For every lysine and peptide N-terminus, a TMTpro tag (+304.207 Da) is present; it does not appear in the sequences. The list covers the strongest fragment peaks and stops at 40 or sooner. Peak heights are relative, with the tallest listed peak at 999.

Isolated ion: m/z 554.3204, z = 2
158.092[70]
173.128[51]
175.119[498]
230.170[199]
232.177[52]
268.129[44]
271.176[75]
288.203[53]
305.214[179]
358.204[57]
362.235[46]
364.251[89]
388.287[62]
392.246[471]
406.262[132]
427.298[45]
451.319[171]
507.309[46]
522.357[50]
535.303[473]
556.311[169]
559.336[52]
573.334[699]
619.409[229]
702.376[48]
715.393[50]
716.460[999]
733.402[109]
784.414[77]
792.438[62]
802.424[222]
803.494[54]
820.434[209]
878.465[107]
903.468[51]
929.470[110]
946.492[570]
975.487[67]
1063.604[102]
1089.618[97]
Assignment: TEPTSIR
Estimated confidence: very likely, 95%
Chemical formula: C41[13C]7H83N11[15N]2O16
Theoretical neutral mass: 1106.6256 Da
Error: +0.6 ppm
Backbone bonds with an ion: 5 of 6
Precursor neutral mass: 1106.626 Da
Residues the ladder does not order: P3-T4
Identified fragments: 573.334 [y5], 175.119 [y1], 535.303 [b2], 802.424 [b5-H2O], 820.434 [b5], 305.214 [tag ion], 556.311 [y5-NH3], 406.262 [b1], 733.402 [b4], 271.176 [y2-NH3], 158.092 [y1-NH3], 792.438 [a5], 358.204 [y3-NH3], 288.203 [y2], 715.393 [b4-H2O], 702.376 [y6], 507.309 [a2]

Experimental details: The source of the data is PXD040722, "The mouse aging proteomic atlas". Organism(s): Mus musculus. Sample details: strain: C57BL/6J; genotype: wild type; mixed in run: ages 6, 15, 24 and 30 months. Proteins were subjected to digestion with trypsin. Mass spectrometer used: Orbitrap Fusion Lumos.